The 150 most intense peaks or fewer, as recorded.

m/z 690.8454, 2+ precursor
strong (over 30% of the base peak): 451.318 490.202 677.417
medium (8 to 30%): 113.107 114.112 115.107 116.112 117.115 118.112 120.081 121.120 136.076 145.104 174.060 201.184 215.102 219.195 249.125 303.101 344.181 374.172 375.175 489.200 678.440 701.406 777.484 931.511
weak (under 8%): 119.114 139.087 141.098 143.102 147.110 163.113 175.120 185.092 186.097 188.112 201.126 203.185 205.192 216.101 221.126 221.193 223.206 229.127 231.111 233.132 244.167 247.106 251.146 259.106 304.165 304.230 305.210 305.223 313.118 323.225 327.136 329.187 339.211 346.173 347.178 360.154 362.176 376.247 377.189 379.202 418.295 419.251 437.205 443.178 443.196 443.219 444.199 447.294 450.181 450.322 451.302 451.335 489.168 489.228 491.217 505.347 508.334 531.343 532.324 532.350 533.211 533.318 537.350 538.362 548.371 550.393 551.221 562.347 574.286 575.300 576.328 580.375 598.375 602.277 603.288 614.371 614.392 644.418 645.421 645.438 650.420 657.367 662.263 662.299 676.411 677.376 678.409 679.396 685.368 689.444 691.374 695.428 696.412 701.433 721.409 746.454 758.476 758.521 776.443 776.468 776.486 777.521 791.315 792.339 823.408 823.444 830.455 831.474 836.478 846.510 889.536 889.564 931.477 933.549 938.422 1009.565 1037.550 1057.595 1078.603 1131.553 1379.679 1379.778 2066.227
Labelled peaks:
- y1, 451.32
- reporter, 121.12
- reporter, 116.11
- b2, 303.10
- reporter, 118.11
- immonium Y, 136.08
- reporter, 117.12
- reporter, 115.11
- reporter, 113.11
- reporter, 114.11
- y3, 701.41
- y5, 931.51
- b1, 174.06
- reporter, 119.11
- b4, 551.22
- y4, 830.46
- b4-H2O, 533.21
- y2, 614.39
- b5-H2O, 662.26
Best match: [Acetyl]-MEFTESYK[iTRAQ8plex] (90%)
PTMs: acetylation on the N-terminus and an iTRAQ 8-plex tag on K8 | Formula: C55[13C]7H93N12[15N]O20S | Calculated mass: 1379.6586 Da | Share of listed intensity explained: 21%

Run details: The specimen is from Arachis hypogaea. Sample conditions: run type: fraction series; material: shell; extract: high-pH reversed-phase peptide fraction; itraq channels: mixed treatment conditions. Cleavage enzyme: trypsin. The instrument was TripleTOF 5600.